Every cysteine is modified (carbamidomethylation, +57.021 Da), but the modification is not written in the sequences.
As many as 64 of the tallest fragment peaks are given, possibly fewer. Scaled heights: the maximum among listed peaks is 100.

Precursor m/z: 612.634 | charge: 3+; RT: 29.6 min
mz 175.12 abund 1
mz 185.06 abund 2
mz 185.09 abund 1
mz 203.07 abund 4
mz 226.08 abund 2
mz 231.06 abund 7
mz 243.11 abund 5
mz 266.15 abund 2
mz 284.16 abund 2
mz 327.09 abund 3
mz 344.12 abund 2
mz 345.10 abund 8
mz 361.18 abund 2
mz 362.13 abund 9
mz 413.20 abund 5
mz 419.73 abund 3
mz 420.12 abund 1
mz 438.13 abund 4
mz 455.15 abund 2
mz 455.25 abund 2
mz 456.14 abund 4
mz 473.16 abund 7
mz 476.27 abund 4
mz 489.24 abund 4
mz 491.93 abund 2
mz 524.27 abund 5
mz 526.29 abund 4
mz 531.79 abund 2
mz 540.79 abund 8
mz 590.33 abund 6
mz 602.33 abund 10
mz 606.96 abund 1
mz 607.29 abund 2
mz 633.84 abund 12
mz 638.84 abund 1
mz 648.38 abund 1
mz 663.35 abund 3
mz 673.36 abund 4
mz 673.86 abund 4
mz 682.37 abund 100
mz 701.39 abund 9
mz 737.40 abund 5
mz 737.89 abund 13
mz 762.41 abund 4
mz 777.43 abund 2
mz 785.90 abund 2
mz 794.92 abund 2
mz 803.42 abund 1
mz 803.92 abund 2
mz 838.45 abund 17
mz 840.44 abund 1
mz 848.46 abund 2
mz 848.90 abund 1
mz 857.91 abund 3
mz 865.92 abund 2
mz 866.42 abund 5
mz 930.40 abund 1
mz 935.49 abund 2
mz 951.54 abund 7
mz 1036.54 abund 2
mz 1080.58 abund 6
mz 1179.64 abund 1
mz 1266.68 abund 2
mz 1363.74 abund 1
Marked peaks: 682.37 -> y12²⁺; 838.45 -> y7; 737.89 -> y13-NH3²⁺; 633.84 -> y11²⁺; 602.33 -> y5; 701.39 -> y6; 345.10 -> b3; 540.79 -> y9²⁺; 951.54 -> y8; 473.16 -> b4; 231.06 -> b2; 1080.58 -> y9; 590.33 -> y10²⁺; 413.20 -> int(PSVE); 737.40 -> y13-H2O²⁺; 243.11 -> int(NQ); 476.27 -> y8²⁺; 456.14 -> b4-NH3; 673.86 -> y12-NH3²⁺; 673.36 -> y12-H2O²⁺; 489.24 -> y4; 203.07 -> a2; 526.29 -> int(PSVEI); 327.09 -> b3-H2O; 663.35 -> int(PSVEIH); 419.73 -> y7²⁺; 531.79 -> y9-H2O²⁺; 803.92 -> y14²⁺ M+1; 607.29 -> precursor-NH3³⁺ M+1; 361.18 -> y3; 1266.68 -> y11; 455.15 -> b4-H2O; 266.15 -> int(PSV-H2O); 284.16 -> int(PSV); 185.09 -> int(PS); 1179.64 -> y10; 803.42 -> y14²⁺; 175.12 -> y1; 1363.74 -> y12; 606.96 -> precursor-NH3³⁺
Sequence: DDNQPSVEIHVLQGER
Reliability: 0.99
PTMs: none; Calculated monoisotopic mass: 1834.8810 Da; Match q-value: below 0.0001; Protein: Chaperone protein DnaK (dnaK, A0A0D8FY77); Location: 402-417; Protein's organism: Ferrimicrobium acidiphilum; Measured neutral mass: 1834.880 Da; Peptide ends: one end was not made by the enzyme; Residues the ladder does not order: G14-E15

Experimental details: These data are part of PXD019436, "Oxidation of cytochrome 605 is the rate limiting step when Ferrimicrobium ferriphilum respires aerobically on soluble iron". Taxonomy: Ferrimicrobium acidiphilum DSM 19497. Sample conditions: strain: DSM 19497; material: cells. The sample was digested using trypsin. Peptides were fragmented with HCD and the spectra were recorded on Orbitrap Fusion.